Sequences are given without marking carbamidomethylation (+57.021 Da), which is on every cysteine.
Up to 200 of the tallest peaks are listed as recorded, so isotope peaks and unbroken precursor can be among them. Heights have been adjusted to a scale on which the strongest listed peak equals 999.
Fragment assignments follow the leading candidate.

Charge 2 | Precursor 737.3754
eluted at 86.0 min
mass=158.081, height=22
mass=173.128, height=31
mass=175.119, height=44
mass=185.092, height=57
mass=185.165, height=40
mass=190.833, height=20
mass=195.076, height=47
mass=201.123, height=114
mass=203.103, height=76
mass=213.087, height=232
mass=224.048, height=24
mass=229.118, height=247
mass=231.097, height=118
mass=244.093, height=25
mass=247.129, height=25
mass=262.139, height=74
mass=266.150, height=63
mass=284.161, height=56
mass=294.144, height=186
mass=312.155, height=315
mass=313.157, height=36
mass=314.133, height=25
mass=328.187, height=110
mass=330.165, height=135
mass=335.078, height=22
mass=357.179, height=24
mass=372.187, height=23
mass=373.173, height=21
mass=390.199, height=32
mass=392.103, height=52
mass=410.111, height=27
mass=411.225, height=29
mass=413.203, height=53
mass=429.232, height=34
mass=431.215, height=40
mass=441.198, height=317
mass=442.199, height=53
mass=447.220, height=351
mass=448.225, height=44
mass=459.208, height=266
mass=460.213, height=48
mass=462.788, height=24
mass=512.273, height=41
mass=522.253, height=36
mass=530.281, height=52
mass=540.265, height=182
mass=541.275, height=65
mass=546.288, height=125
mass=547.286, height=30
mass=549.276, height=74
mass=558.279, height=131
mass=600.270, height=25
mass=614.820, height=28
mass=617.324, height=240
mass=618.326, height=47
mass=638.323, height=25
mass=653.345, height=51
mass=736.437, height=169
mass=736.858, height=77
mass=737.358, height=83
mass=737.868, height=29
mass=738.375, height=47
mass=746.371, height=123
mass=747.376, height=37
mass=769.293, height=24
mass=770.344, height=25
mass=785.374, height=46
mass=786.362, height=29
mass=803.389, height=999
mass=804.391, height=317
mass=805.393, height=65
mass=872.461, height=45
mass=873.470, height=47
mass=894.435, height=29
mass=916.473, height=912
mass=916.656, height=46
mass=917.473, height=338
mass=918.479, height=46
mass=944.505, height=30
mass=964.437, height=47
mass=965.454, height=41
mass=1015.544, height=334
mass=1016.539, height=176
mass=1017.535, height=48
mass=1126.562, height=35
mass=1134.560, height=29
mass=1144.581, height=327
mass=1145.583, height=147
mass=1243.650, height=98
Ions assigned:
int TV-CO: 173.128
int TV: 201.123
a2: 203.103
b2-H2O: 213.087
int VE: 229.118
b2: 231.097
int QD: 244.093
y2: 262.139
b3-H2O: 312.155
b3-H2O M+1: 313.157
int VEV: 328.187
b3: 330.165
int GEAV: 357.179
y3-H2O: 372.187
y3-NH3: 373.173
y3: 390.199
int TVEV: 429.232
a4: 431.215
b4-H2O: 441.198
b4-H2O M+1: 442.199
y4: 447.220
y4 M+1: 448.225
b4: 459.208
b4 M+1: 460.213
a5: 530.281
b5-H2O: 540.265
y5: 546.288
y5 M+1: 547.286
b5: 558.279
y6: 617.324
y6 M+1: 618.326
b6-H2O: 653.345
y7: 746.371
y7 M+1: 747.376
y8-H2O: 785.374
y8-NH3: 786.362
y8: 803.389
y8 M+1: 804.391
y8 M+2: 805.393
y9: 916.473
y9 M+1: 917.473
y9 M+2: 918.479
y10: 1015.544
y10 M+1: 1016.539
y10 M+2: 1017.535
y11-H2O: 1126.562
y11: 1144.581
y11 M+1: 1145.583
y12: 1243.650
Candidate: ETVEVIGEAVGQDK - very high
Formula: C62H104N16O25
Error: +0.3 ppm
Cleavages seen: 11 of 13
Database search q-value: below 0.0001

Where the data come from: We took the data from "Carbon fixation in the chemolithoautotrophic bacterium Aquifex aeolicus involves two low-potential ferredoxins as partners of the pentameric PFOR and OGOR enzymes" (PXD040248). Organism(s): Aquifex aeolicus. Protein cleavage by trypsin. The fragmentation method was HCD, and the measurements were made on Q Exactive.